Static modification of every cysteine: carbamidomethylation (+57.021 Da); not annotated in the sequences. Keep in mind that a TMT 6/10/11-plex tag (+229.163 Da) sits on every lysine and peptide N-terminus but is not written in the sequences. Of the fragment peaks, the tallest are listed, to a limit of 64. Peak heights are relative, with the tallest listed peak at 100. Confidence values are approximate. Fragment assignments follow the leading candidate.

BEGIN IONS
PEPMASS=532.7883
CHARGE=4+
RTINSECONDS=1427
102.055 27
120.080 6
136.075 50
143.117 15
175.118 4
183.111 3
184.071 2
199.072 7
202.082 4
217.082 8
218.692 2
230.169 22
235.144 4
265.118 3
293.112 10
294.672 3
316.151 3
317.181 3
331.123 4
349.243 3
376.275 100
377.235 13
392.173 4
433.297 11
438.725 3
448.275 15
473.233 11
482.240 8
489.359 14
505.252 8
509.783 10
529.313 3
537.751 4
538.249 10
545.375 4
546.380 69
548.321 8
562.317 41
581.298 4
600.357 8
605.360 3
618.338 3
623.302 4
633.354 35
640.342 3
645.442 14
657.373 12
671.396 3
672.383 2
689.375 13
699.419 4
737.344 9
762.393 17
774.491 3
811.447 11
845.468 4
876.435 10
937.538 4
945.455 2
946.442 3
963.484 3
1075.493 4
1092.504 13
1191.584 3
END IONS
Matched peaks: 376.275 y_1+ +K; 489.359 y_2+ +I; 546.380 y_3+ +G; 645.442 y_4+ +V; 774.491 y_5+ +E; 377.235 b_1+ +F; 448.275 b_2+ +A; 562.317 b_3+ +N; 633.354 b_4+ +A; 762.393 b_5+ +E; 876.435 b_6+ +N; 963.484 b_7+ +S; 1092.504 b_8+ +E; 1191.584 b_9+ +V; 618.338 y_9-NH3++; 945.455 b_7-H2O+; 946.442 b_7-NH3+; 1075.493 b_8-NH3+; 349.243 a_1+; 605.360 a_4+; 184.071 int NS-H2O; 199.072 int SE-H2O; 202.082 int NS; 217.082 int SE; 265.118 int YE-CO; 293.112 int YE; 316.151 int SEV; 331.123 int ENS; 102.055 imm E; 120.080 imm F; 136.075 imm Y; 230.169 tag ion
Best candidate: FANAENSEVYEVGIK
Match confidence: 0.99
Formula: C90[13C]8H152N20[15N]2O30 | Calculated mass: 2127.1254 Da | Intensity explained: 72% | Cleavages seen: 14 of 14 | Precursor neutral mass: 2127.124 Da | Residues whose order the peaks leave open: none

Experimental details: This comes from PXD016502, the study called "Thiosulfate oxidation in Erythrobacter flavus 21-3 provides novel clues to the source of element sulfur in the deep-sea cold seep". Source species: Qipengyuania flava. Sample conditions: strain: 21-3; genome: CP032228; material: cells; genotype: wild type; medium: 2216E marine broth in artificial seawater. Digest: trypsin. Acquisition: HCD on Q Exactive Plus.